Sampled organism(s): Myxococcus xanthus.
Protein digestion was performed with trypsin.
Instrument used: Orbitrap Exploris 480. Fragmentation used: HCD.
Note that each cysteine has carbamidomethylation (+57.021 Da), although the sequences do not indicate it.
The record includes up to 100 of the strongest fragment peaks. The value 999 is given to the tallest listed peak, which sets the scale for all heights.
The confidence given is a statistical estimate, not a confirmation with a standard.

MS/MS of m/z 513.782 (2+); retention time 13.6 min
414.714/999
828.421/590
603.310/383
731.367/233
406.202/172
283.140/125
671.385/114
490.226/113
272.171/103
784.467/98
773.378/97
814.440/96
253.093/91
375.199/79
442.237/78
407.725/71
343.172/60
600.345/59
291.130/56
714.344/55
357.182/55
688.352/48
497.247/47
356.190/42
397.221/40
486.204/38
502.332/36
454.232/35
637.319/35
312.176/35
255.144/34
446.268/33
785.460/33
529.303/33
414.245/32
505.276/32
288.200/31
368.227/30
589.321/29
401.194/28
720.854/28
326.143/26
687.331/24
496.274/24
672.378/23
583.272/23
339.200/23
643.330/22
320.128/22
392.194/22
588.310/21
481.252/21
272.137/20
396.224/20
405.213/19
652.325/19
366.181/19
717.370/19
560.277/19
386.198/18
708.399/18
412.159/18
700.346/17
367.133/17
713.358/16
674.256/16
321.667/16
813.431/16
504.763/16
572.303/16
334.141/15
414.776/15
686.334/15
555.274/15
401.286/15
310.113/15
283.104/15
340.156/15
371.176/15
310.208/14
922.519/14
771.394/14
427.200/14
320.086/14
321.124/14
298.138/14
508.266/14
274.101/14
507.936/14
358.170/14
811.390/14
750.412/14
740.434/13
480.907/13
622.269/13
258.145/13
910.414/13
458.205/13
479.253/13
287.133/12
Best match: VVPQIDEAR
Confidence: 0.99
Modified residues: none | Formula: C44H75N13O15 | Calculated mass: 1025.5506 Da | Share of listed intensity explained: 51% | Backbone bonds with an ion: 5 of 8 | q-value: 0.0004 | Stretches of unproven order: E7-R9
Peak labels:
PQI internal 339.200
y3-NH3+ 358.170
y3+ 375.199
y7-NH3++ 406.202
y7++ 414.714
PQID internal 454.232
y4+ 490.226
PQIDE internal 583.272
y5+ 603.310
y6-H2O+ 713.358
y6-NH3+ 714.344
y6+ 731.367
y7-NH3+ 811.390
y7+ 828.421